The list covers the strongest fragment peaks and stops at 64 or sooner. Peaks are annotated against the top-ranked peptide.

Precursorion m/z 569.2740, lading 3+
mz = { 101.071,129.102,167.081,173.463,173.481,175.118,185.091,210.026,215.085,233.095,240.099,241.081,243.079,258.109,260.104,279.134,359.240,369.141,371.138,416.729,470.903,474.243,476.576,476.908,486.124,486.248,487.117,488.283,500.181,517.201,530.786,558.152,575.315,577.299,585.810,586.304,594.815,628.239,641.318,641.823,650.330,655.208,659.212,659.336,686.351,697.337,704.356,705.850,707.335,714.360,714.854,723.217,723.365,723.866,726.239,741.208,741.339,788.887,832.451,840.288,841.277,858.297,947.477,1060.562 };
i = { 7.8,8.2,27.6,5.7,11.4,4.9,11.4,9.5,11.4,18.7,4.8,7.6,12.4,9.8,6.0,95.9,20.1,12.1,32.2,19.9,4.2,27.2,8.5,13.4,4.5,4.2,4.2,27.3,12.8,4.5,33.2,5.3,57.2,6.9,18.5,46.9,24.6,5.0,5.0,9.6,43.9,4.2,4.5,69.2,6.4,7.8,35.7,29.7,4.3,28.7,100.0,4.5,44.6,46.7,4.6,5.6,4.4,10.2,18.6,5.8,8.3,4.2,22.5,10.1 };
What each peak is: 101.071 -> immonium Q, 175.118 -> y1, 233.095 -> a2, 240.099 -> int. QE-H2O, 243.079 -> b2-H2O, 258.109 -> int. QE, 260.104 -> int. MQ, 359.240 -> y3, 371.138 -> b3-H2O, 416.729 -> y7++, 474.243 -> y8++, 488.283 -> y4, 500.181 -> b4-H2O, 530.786 -> y9++, 575.315 -> y5, 585.810 -> y10-H2O++, 586.304 -> y10-NH3++, 594.815 -> y10++, 628.239 -> b5-H2O, 650.330 -> y11-H2O++, 659.336 -> y11++, 686.351 -> y6-H2O, 704.356 -> y6, 714.360 -> y12-H2O++, 714.854 -> y12-NH3++, 723.365 -> y12++, 723.866 -> y12++ M+1, 788.887 -> y13++, 832.451 -> y7, 947.477 -> y8, 1060.562 -> y9
Candidates:
#1 EMQEQLDKESEALR: confident
Modifications: none | Chemical formula: C69H116N20O28S | Calculated monoisotopic mass: 1704.7989 Da | Precursor error: +0.8 ppm | Share of listed intensity explained: 70% | Protein match: Poly(A) binding protein Pab2 (pab2, B6K794) | Measured neutral mass: 1704.800 Da | Order not fixed by the main ion series: A12-L13

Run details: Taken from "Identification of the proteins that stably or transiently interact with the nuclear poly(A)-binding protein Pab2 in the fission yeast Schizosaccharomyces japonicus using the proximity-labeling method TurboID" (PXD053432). organism=Schizosaccharomyces japonicus. Cells lysed in RIPA buffer; biotinylated proteins captured on streptavidin beads, trypsin-digested, desalted on SOLAµ plates; label-free nanoLC-MS/MS (Easy-nLC 1200, 60-min C18 gradient) on Orbitrap Fusion; MaxQuant search. The sample: material: vegetative cells; genotype: Pab2-TurboID fusion; treatment: bait: Pab2-TurboID proximity labeling; extract: streptavidin enrichment of biotinylated proteins. The peptides come from proteins digested with trypsin. MS2 spectra: HCD, acquired on Orbitrap Fusion.